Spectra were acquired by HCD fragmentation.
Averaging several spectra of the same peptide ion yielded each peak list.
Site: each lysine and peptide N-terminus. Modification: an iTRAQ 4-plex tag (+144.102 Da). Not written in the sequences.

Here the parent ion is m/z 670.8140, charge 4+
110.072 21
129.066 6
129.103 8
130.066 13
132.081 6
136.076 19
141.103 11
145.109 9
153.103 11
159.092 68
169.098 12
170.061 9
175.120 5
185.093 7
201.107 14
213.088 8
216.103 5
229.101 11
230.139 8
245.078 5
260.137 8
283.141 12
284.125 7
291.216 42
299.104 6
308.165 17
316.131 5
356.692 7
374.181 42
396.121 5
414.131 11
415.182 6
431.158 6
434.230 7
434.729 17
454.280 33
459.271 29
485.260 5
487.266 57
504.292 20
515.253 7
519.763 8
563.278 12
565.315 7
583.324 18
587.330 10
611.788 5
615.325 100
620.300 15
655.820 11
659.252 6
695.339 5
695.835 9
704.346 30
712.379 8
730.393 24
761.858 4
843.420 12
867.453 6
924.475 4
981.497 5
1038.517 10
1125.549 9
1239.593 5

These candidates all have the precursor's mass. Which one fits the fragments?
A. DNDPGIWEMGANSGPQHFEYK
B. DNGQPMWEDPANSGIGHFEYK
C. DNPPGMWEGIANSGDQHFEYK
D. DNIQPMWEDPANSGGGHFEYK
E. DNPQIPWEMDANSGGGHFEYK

Result: D, DNIQPMWEDPANSGGGHFEYK. Totals of matched b and y ions: 8 for A, 10 for B, 8 for C, 23 for D and 18 for E.

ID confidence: very high
Assigned peaks:
  291.216 y1
  454.280 y2
  583.324 y3
  730.393 y4
  867.453 y5
  434.230 y5²⁺
  924.475 y6
  981.497 y7
  1038.517 y8
  519.763 y8²⁺
  1125.549 y9
  563.278 y9²⁺
  1239.593 y10
  620.300 y10²⁺
  655.820 y11²⁺
  704.346 y12²⁺
  761.858 y13²⁺
  260.137 b1
  374.181 b2
  487.266 b3
  615.325 b4
  712.379 b5
  843.420 b6
  565.315 y3-H2O
  356.692 y4-H2O²⁺
  611.788 y10-NH3²⁺
  695.835 y12-NH3²⁺
  459.271 a3
  587.330 a4
  141.103 int PA-CO
  169.098 int PA
  185.093 int DP-CO
  201.107 int PM-CO
  213.088 int DP
  229.101 int PM
  245.078 int ED
  283.141 int PAN
  284.125 int DPA
  316.131 int WE
  415.182 int PMW
  431.158 int WED
  659.252 int PMWED
  110.072 Imm-H
  136.076 Imm-Y
  159.092 Imm-W
  145.109 cleaved tag